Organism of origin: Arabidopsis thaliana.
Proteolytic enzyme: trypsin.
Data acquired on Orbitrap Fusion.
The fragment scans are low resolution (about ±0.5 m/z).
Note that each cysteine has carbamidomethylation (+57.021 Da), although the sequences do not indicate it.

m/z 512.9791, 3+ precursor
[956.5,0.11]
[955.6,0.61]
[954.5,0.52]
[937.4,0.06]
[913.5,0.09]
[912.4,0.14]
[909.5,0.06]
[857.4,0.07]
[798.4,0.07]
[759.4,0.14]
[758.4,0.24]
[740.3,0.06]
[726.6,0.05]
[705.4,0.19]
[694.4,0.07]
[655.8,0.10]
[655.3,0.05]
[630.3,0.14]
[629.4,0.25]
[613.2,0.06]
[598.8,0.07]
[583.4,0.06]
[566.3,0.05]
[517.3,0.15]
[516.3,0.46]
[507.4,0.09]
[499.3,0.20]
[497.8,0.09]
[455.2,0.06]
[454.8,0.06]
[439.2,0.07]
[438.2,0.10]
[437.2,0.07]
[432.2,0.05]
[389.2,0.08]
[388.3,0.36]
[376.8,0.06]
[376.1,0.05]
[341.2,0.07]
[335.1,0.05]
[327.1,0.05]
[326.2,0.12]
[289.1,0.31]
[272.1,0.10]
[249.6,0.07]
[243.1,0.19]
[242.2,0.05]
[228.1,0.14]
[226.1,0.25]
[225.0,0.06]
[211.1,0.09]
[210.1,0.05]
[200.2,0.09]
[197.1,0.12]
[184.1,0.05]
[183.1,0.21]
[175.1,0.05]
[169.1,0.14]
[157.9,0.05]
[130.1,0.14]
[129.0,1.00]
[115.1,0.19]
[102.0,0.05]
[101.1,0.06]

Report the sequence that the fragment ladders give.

The precursor at m/z 512.9791 with charge 3+ has a neutral mass of 1535.915 Da.

Starting from water plus a proton (19.018), the y series reads from the C-terminus:
y1 175.1: +156.1 = R
y(n) 289.1: +114.0 = a gap consistent with N, or G + G
y(n) 388.3: +99.2 = V
y(n) 516.3: +128.0 = K/Q
y(n) 629.4: +113.1 = L/I
y(n) 758.4: +129.0 = E
y(n) 857.4: +99.0 = V
y(n) 954.5: +97.1 = P
From the final y ion to the whole peptide (MH+): 582.4 = a stretch of undetermined residues

b ions in order from the N-terminus, measured from a proton (1.007):
b(n) 341.2: +340.2 = a stretch of undetermined residues
b(n) 583.4: +242.2 = possibly E + L/I, or K/Q + N (order not shown)

What the steps support is <gap 340.2><gap 242.2>PVEL(K/Q)V<gap 114.0>R; they leave the rest open. Each L may be isoleucine.

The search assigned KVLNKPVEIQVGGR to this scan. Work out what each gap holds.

KVL accounts for the 340.2 gap (calc. 340.247).
NK accounts for the 242.2 gap (calc. 242.138).
GG accounts for the 114.0 gap (calc. 114.043).
Total: 1535.915 Da calculated, 1535.915 Da from the precursor.

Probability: 0.99
Assignments:
ion	m/z
y1	175.1
y3	289.1
y4	388.3
y5	516.3
y6	629.4
y7	758.4
y8	857.4
y9	954.5
y11^2	598.8
y12^2	655.8
y13^2	705.4
b2^2	115.1
b3	341.2
b5	583.4
b8^2	454.8
y3-NH3	272.1
y5-NH3	499.3
b2-H2O	210.1
b2-NH3	211.1
b4-NH3	438.2
a1	101.1
a2	200.2
b2 or b4^2	228.1
parent-H2O^3	507.4
y4 M+1	389.2
y5 M+1	517.3
y7 M+1	759.4